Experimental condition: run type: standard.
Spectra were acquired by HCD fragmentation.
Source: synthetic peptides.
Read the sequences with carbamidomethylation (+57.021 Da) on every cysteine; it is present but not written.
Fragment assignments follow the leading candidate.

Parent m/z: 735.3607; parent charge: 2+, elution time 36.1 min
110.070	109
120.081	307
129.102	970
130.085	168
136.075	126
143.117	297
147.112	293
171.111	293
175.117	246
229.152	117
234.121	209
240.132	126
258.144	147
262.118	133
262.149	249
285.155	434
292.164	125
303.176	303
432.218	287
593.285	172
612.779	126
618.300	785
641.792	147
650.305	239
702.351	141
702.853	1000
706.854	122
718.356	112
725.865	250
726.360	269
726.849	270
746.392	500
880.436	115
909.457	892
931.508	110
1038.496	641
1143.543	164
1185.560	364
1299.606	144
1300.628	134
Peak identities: immonium F at 120.08; immonium Y at 136.08; a2 at 143.12; b2 at 171.11; y1 at 175.12; internal NF-CO at 234.12; internal NF at 262.12; b3 at 285.16; internal YK at 292.16; y3 at 303.18; b4 at 432.22; y9^2 at 593.29; y5 at 618.30; y10-NH3^2 at 641.79; y10^2 at 650.31; y11^2 at 706.85; prec-H2O^2 at 726.36; prec-NH3^2 at 726.85; y6 at 746.39; y7 at 909.46; b8 at 1038.50; y9 at 1185.56; y10 at 1299.61
Hits:
1) GLNFEYKWEAGR: very strong
Modified residues: none; Elemental formula: C68H96N18O19; Monoisotopic mass: 1468.7099 Da; Precursor error: -2.1 ppm; Intensity explained: 63%; Residues the ladder does not order: A10-G11